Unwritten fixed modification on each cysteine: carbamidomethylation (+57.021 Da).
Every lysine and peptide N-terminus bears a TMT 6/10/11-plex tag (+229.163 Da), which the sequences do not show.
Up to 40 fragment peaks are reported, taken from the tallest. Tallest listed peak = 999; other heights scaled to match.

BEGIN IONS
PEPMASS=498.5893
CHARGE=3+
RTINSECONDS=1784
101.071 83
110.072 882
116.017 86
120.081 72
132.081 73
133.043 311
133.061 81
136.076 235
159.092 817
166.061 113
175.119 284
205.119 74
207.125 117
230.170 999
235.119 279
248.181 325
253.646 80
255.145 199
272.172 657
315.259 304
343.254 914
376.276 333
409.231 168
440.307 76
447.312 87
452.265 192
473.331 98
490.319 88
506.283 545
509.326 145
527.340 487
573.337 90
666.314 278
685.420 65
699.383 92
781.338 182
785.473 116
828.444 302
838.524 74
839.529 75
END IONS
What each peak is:
110.072,imm(H)
133.043,imm(C(cam))
159.092,imm(W)
175.119,y1
205.119,y3²⁺
207.125,int. PH-CO
230.170,intact tag
235.119,int. PH
253.646,y4²⁺
255.145,y2-NH3
272.172,y2
315.259,a1
343.254,b1
409.231,y3
440.307,b2
506.283,y4
509.326,b3-H2O
527.340,b3
666.314,y5
781.338,y6
828.444,b5
Best candidate: LPSWDCPHPR
Confidence in the match: 0.99
Modifications: only the fixed ones
Error: +0.8 ppm
Matched intensity: 77%
From protein: CCN family member 5 (CCN5, O76076)
Neutral mass: 1492.746 Da
Order not shown by the fragments: none

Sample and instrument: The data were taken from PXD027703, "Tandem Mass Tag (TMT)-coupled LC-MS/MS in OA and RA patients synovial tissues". Sample origin: Homo sapiens. Sample details: run type: fraction series; material: synovial tissue; mixed groups: rheumatoid arthritis pools and osteoarthritis pools; extract: high pH reversed-phase peptide fraction. Protein cleavage by trypsin. Instrument = Q Exactive; fragmentation = HCD.